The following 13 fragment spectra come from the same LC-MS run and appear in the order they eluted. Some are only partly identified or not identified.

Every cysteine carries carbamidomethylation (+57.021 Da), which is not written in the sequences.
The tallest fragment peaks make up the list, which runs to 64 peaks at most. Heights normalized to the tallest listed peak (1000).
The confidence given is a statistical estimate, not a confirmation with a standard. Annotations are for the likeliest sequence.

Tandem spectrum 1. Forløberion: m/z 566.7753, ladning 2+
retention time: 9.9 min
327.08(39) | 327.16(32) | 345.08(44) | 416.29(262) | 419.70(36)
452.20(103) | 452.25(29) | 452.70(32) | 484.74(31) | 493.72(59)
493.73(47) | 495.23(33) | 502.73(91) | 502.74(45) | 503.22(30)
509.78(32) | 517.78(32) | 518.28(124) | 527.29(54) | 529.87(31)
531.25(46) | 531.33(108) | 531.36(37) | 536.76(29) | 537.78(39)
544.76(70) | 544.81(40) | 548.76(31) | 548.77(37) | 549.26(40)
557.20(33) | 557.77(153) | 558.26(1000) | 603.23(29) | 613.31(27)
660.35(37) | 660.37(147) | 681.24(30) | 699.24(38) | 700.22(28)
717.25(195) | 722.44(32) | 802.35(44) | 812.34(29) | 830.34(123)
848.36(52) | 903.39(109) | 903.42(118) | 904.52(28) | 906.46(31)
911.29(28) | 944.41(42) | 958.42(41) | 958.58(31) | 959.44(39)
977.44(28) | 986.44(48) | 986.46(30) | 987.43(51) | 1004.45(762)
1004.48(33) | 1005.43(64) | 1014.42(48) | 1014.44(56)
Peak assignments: {"558.26": "p-NH3++", "1004.45": "y7", "416.29": "y3", "717.25": "b5", "557.77": "p-H2O++", "660.37": "y5", "830.34": "b6", "903.39": "y6", "531.33": "y4", "452.20": "y6++", "502.73": "y7++", "493.72": "y7-H2O++", "987.43": "y7-NH3", "986.44": "y7-H2O", "345.08": "internal-TY(+79.97)", "958.42": "b7", "327.08": "internal-TY(+79.97)-H2O", "699.24": "b5-H2O", "517.78": "p-H3PO4++", "700.22": "b5-NH3"}
Interpretation: KTY(+79.97)EDLKR [98%]
Theoretical neutral mass: 1131.5325 Da
Protein match: Splicing factor 3A subunit 3 (SF3A3, Q12874)
Precursor neutral mass: 1131.536 Da
Order not fixed by the main ion series: none

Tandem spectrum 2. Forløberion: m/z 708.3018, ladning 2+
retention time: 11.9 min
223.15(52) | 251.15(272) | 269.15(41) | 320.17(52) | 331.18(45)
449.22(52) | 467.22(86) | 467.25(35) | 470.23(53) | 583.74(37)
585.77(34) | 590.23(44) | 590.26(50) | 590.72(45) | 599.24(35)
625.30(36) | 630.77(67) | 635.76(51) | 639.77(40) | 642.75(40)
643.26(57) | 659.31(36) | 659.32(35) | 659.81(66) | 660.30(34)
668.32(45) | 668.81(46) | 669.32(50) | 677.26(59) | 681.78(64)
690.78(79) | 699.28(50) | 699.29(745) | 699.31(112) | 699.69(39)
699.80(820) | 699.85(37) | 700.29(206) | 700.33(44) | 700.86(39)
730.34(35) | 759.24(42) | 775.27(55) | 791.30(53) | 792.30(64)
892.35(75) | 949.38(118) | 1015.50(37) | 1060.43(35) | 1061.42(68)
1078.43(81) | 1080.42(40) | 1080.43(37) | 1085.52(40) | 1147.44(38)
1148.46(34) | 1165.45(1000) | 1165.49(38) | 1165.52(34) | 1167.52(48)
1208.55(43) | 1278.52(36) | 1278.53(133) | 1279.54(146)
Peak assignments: {"1165.45": "y10", "699.80": "p-NH3++", "699.29": "p-H2O++", "251.15": "b2", "1279.54": "y11 13C", "1278.53": "y11", "949.38": "y8", "467.22": "b4", "1078.43": "y9", "892.35": "y7", "630.77": "y11-H2O++", "677.26": "y5", "791.30": "y6", "449.22": "b4-H2O", "320.17": "b3-H2O", "590.23": "y4", "639.77": "y11++", "1147.44": "y10-H2O", "659.31": "p-H3PO4++", "625.30": "b6", "1060.43": "y9-H2O"}
Interpretation: HLSEGTNSY(+79.97)ATR [99%]
Theoretical neutral mass: 1414.5878 Da
Protein match: MORC family CW-type zinc finger protein 3 (MORC3, Q14149)
Precursor neutral mass: 1414.589 Da
Order not fixed by the main ion series: Y9-R12

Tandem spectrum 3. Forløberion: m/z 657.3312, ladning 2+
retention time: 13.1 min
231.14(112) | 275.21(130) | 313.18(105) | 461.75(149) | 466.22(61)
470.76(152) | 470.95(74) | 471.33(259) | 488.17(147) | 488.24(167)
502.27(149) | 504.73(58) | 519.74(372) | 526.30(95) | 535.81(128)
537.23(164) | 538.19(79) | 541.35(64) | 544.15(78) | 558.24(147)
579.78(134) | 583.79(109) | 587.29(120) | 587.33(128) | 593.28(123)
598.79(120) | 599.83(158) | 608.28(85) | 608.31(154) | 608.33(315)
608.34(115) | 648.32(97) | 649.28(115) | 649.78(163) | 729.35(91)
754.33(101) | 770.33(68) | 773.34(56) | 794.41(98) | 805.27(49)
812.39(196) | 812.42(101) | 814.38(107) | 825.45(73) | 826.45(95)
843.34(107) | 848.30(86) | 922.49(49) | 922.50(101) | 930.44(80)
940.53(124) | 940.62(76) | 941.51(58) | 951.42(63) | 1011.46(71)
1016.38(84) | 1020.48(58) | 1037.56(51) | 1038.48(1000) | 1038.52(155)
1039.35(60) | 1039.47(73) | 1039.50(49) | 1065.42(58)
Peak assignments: {"1038.48": "y9", "519.74": "y9++", "471.33": "y4", "812.39": "y7", "470.76": "y9-H3PO4++", "502.27": "b4", "275.21": "y2", "608.34": "p-H3PO4++", "583.79": "y10++", "843.34": "b7", "648.32": "p-H2O++", "1020.48": "y9-H2O"}
Interpretation: FKPESSS(+79.97)PVKK [65%]; alternatively FKPES(+79.97)SSPVKK [20%]; alternatively FKPESS(+79.97)SPVKK [15%]
Protein match: Membrane-associated guanylate kinase, WW and PDZ domain-containing protein 3 (MAGI3, Q5TCQ9)
Precursor neutral mass: 1312.648 Da

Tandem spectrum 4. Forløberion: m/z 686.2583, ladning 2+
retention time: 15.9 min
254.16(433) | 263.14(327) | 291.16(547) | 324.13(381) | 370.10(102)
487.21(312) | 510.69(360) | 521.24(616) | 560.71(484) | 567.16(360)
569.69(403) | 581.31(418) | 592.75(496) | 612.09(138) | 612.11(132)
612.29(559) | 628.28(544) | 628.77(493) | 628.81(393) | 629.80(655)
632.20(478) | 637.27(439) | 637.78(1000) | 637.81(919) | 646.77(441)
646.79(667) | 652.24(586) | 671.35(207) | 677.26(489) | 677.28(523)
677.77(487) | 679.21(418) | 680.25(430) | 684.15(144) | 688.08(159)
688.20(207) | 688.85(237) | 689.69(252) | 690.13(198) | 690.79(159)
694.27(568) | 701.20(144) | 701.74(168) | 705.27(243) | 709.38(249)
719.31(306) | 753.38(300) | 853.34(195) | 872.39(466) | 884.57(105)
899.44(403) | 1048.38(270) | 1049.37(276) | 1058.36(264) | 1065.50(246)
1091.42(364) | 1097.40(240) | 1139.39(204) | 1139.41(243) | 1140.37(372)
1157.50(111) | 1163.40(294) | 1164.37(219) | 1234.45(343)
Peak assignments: {"291.16": "y3", "677.26": "p-H2O++", "637.27": "p-H3PO4++", "680.25": "b5", "569.69": "b9++", "324.13": "b3", "567.16": "b4", "1234.45": "y10", "1163.40": "y9", "1048.38": "y8"}
Interpretation: HADY(+79.97)IASY(+79.97)GSK [95%]
Theoretical neutral mass: 1370.4945 Da
Protein match: Geranylgeranyl transferase type-2 subunit beta (RABGGTB, P53611)
Precursor neutral mass: 1370.502 Da
Order not fixed by the main ion series: A6-Y8, S10-K11

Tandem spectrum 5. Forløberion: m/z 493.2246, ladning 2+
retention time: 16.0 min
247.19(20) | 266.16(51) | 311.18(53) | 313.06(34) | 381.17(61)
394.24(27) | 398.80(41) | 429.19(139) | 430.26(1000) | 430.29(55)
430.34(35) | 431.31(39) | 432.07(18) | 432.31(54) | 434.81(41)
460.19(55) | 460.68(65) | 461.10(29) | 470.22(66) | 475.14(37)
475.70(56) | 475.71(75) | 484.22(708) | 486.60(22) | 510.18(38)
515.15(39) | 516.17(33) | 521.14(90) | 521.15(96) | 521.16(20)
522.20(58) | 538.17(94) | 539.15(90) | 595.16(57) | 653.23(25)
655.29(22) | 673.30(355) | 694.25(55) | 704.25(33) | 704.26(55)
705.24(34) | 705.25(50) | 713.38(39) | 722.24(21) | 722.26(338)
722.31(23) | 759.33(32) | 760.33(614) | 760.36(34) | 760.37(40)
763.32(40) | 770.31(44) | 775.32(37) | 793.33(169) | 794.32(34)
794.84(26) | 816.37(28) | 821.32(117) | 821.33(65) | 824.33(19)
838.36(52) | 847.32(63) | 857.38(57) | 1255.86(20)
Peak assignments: {"430.26": "y4", "484.22": "p-H2O++", "760.33": "y6", "673.30": "y5", "722.26": "b6-H2O", "429.19": "y7++", "821.32": "b7-H2O", "538.17": "b4-H2O", "539.15": "b4-NH3", "857.38": "y7", "515.15": "internal-SY(+79.97)PS", "653.23": "b5", "655.29": "y5-H2O"}
Interpretation: QPSY(+79.97)PSVK [99%]
Theoretical neutral mass: 984.4318 Da
Protein match: MKI67 FHA domain-interacting nucleolar phosphoprotein (NIFK, Q9BYG3)
Precursor neutral mass: 984.435 Da
Order not fixed by the main ion series: S6-K8

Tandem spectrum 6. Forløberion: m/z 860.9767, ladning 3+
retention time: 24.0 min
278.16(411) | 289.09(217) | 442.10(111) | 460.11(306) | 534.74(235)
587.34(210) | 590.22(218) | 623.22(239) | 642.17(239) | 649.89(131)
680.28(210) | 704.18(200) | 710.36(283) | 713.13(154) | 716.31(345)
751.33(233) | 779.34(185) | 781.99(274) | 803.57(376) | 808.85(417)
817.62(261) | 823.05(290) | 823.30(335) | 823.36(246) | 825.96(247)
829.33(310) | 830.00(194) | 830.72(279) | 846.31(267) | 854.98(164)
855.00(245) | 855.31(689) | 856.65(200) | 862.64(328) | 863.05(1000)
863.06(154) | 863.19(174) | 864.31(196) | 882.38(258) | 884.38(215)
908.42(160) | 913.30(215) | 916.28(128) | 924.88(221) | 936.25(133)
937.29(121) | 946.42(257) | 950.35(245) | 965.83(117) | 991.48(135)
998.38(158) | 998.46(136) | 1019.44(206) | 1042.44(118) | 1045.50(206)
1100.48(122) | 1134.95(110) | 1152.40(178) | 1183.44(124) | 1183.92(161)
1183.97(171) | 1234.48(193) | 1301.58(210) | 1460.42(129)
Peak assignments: {"855.31": "p-NH3+++", "808.85": "y14++", "278.16": "y2", "460.11": "b3", "882.38": "y15++", "751.33": "y13++", "1301.58": "y11", "1152.40": "b18++", "854.98": "p-H2O+++", "965.83": "b15++", "442.10": "b3-H2O"}
Interpretation: DTY(+79.97)Y(+79.97)DFDAEAADHKQEEDMK [85%]
Theoretical neutral mass: 2579.9077 Da
Protein match: Transcription elongation factor SPT6 (SUPT6H, Q7KZ85)
Precursor neutral mass: 2579.908 Da
Order not fixed by the main ion series: D1-Y3, Y4-D5, A8-E9, A10-Q15, E16-D18, M19-K20

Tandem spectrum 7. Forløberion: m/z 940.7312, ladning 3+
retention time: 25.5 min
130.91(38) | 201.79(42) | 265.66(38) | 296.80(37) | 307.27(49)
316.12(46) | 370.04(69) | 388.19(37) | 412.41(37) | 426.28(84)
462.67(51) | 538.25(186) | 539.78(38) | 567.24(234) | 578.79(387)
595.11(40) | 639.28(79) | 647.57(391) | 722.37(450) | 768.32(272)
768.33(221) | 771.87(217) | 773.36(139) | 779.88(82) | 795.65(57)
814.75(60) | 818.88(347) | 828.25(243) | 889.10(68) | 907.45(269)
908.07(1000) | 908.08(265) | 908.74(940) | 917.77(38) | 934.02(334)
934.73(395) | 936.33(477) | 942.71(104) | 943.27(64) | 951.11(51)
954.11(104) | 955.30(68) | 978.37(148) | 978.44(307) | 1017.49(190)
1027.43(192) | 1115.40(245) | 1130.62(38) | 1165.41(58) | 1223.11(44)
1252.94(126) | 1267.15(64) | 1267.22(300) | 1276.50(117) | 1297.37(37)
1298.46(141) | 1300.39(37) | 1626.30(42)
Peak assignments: {"908.07": "p-H3PO4+++", "722.37": "y13++", "934.73": "p-H2O+++", "578.79": "y10++", "768.33": "b6", "538.25": "b4", "779.88": "y14++", "639.28": "b5"}
Interpretation: RLS(+79.97)TTEPS(+79.97)DDDTVSLHSQVSESNR [55%]; alternatively RLST(+79.97)TEPS(+79.97)DDDTVSLHSQVSESNR [15%]; alternatively RLSTT(+79.97)EPS(+79.97)DDDTVSLHSQVSESNR [10%]
Protein match: Leucine-rich repeat and calponin homology domain-containing protein 2 (LRCH2, Q5VUJ6)
Precursor neutral mass: 2819.172 Da

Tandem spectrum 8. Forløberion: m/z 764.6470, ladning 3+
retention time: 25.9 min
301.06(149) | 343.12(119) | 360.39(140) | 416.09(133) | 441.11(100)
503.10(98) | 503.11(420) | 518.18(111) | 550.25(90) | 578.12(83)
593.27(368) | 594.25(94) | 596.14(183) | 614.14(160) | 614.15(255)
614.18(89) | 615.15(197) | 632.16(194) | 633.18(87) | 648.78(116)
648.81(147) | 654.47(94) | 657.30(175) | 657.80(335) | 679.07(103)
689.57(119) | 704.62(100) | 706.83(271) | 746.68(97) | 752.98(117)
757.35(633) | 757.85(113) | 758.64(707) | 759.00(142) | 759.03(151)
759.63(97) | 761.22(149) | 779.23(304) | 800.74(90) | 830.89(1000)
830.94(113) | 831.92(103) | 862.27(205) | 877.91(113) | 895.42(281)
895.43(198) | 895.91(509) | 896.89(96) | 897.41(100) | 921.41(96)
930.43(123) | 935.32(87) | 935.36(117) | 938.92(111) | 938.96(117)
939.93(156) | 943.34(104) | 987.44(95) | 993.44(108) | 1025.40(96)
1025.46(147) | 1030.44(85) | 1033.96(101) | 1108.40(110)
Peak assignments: {"830.89": "y14++", "758.64": "p-H2O+++", "757.35": "y13++", "503.11": "b4", "593.27": "y10++", "779.23": "b6", "895.42": "y15++", "706.83": "y12++", "614.15": "b5-H2O", "862.27": "b7-H2O", "632.16": "b5", "657.30": "y11++", "301.06": "b2", "761.22": "b6-H2O", "416.09": "b3", "930.43": "y16-NH3++", "648.78": "y11-NH3++", "938.92": "y16++", "987.44": "y17-H2O++"}
Interpretation: Y(+79.97)GDSEFTVQSTTGHCVHMR [90%]
Theoretical neutral mass: 2290.9137 Da
Protein match: Heterogeneous nuclear ribonucleoprotein F (HNRNPF, P52597)
Precursor neutral mass: 2290.919 Da
Order not fixed by the main ion series: Y1-G2, S10-R19

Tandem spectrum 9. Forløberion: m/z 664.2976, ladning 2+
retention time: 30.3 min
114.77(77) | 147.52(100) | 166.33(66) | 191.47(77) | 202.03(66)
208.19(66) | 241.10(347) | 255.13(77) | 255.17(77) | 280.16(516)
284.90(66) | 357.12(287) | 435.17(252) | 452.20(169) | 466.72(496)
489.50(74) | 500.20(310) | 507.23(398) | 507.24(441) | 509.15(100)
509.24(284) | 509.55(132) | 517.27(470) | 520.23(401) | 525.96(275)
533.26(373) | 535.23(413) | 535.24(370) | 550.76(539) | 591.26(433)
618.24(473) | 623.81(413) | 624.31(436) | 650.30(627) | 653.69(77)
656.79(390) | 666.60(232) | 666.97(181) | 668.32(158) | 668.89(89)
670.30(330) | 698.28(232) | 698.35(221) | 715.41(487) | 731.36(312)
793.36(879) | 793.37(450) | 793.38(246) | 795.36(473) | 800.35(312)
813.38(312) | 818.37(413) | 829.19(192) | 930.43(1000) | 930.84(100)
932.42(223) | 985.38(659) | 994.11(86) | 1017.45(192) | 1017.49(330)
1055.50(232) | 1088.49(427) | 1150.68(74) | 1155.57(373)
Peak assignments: {"930.43": "y6", "793.36": "b7-H2O", "793.37": "y5", "507.24": "a5", "1088.49": "y8", "535.23": "b5", "670.30": "a6", "500.20": "y3-NH3", "509.24": "y7++", "698.28": "b6", "1017.45": "y7"}
Interpretation: (-17.03)-QQASHYLY(+79.97)VR [90%]; alternatively (-17.03)-QQASHY(+79.97)LYVR [5%]
Theoretical neutral mass: 1326.5758 Da
Protein match: Ribosomal RNA-processing protein 7 homolog A (RRP7A, Q9Y3A4)
Precursor neutral mass: 1326.581 Da
Order not fixed by the main ion series: Q1-Q2, L7-R10

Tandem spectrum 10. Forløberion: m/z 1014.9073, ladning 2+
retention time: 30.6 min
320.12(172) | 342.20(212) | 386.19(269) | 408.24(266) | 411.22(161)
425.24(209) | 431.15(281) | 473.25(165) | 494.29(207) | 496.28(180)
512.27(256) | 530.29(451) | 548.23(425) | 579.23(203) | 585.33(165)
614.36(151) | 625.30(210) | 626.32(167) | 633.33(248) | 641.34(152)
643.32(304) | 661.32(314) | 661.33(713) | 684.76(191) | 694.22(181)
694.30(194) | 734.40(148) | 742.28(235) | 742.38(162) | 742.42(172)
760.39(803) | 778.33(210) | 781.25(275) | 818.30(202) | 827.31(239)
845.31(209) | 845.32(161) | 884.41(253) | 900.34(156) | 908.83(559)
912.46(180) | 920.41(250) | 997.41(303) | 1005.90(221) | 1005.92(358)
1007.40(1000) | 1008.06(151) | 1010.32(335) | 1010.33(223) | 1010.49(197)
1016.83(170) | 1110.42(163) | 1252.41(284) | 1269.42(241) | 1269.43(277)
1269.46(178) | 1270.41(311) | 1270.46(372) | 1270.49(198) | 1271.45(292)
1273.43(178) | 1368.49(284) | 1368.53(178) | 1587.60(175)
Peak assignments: {"760.39": "b7", "908.83": "y14++", "530.29": "b5", "661.32": "b6", "643.32": "b6-H2O", "1252.41": "y9-NH3", "1368.49": "y10", "1269.43": "y9", "781.25": "y5", "512.27": "b5-H2O", "920.41": "b8", "1010.33": "y7", "1005.90": "p-H2O++", "342.20": "b3", "684.76": "y10++", "694.22": "y4", "742.38": "b7-H2O", "411.22": "b4-H2O", "900.34": "y14-NH3++"}
Interpretation: VLESTMVCVDNSEY(+79.97)M(+15.99)R [98%]
Theoretical neutral mass: 2027.8040 Da
Protein match: 26S proteasome non-ATPase regulatory subunit 4 (PSMD4, P55036)
Precursor neutral mass: 2027.800 Da
Order not fixed by the main ion series: V1-L2, S4-T5, D10-N11, E13-R16

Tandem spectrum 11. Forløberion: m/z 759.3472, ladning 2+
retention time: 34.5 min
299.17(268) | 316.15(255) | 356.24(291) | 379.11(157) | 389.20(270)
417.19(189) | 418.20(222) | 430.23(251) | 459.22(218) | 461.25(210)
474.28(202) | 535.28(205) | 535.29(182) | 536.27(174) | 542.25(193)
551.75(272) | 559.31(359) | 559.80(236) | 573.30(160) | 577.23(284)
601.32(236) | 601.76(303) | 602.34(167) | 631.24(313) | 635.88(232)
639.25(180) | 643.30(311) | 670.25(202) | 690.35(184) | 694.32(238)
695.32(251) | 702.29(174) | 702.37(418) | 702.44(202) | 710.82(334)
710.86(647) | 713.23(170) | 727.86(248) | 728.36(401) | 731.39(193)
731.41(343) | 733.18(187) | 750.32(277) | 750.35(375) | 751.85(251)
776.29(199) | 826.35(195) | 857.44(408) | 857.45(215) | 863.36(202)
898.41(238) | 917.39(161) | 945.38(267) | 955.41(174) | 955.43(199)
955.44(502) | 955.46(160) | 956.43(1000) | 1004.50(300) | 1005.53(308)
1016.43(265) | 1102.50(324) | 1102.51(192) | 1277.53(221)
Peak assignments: {"702.37": "y6", "750.35": "p-H2O++", "945.38": "y7", "1016.43": "y8", "601.32": "y5", "917.39": "b8", "573.30": "b6"}
Interpretation: IGAM(+15.99)LAY(+79.97)TPLDEK [90%]
Theoretical neutral mass: 1516.6884 Da
Precursor neutral mass: 1516.680 Da
Order not fixed by the main ion series: I1-L5, P9-K13

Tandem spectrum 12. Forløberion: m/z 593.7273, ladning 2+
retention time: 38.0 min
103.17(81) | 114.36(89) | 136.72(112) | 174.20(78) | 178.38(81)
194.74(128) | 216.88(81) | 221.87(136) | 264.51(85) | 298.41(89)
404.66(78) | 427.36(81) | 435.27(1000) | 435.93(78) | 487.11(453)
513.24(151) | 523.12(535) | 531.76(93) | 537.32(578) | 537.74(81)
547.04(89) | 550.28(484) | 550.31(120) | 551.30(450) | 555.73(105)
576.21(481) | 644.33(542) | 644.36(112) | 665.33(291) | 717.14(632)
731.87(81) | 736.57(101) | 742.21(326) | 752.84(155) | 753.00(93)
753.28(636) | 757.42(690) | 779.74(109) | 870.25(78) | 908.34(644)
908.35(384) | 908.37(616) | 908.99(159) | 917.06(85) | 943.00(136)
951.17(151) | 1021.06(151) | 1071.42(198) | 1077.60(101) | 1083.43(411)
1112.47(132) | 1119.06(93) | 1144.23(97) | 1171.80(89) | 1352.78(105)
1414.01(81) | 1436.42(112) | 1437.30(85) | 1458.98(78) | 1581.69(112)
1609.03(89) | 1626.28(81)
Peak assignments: {"435.27": "y3", "908.35": "y6", "665.33": "y5", "1071.42": "y7", "550.31": "y4"}
Interpretation: DYY(+79.97)DDLFR [90%]
Theoretical neutral mass: 1185.4380 Da
Protein match: Zinc finger protein Rlf (RLF, Q13129)
Precursor neutral mass: 1185.440 Da
Order not fixed by the main ion series: L6-R8

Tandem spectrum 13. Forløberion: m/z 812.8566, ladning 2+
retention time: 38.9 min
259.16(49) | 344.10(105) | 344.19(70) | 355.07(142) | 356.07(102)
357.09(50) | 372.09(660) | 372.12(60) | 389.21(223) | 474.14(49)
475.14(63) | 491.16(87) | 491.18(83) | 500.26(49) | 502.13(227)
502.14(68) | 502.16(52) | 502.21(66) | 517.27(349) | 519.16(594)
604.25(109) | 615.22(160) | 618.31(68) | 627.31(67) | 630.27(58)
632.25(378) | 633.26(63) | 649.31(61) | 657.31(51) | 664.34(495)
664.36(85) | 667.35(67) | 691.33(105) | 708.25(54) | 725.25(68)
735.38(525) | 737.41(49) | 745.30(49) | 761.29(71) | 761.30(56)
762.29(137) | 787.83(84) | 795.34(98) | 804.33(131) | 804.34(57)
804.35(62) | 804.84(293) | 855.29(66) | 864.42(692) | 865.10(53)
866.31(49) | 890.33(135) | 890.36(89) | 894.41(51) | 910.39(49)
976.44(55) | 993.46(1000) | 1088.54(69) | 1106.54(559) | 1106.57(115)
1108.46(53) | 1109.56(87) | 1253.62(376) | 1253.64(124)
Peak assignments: {"993.46": "y8", "864.42": "y7", "372.09": "b2", "519.16": "b3", "1106.54": "y9", "735.38": "y6", "664.34": "y5", "632.25": "b4", "1253.62": "y10", "517.27": "y4", "502.13": "b3-NH3", "389.21": "y3", "615.22": "b4-NH3", "355.07": "b2-NH3", "890.33": "b6", "604.25": "a4", "691.33": "y11++", "344.10": "a2", "491.16": "a3", "761.29": "b5", "1088.54": "y9-H2O", "627.31": "y10++", "804.34": "p-NH3++", "976.44": "y8-NH3"}
Interpretation: Y(+79.97)QFIEEAFQNQK [50%]; alternatively Y(+79.97)QFLEEAFQNQK [50%]
Precursor neutral mass: 1623.699 Da

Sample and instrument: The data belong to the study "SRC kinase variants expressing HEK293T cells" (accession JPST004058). Organism of origin: Homo sapiens. Sample conditions: strain: HEK293T; material: cell lysate; extract: TiO2 phosphopeptide enrichment. Proteolysis: trypsin.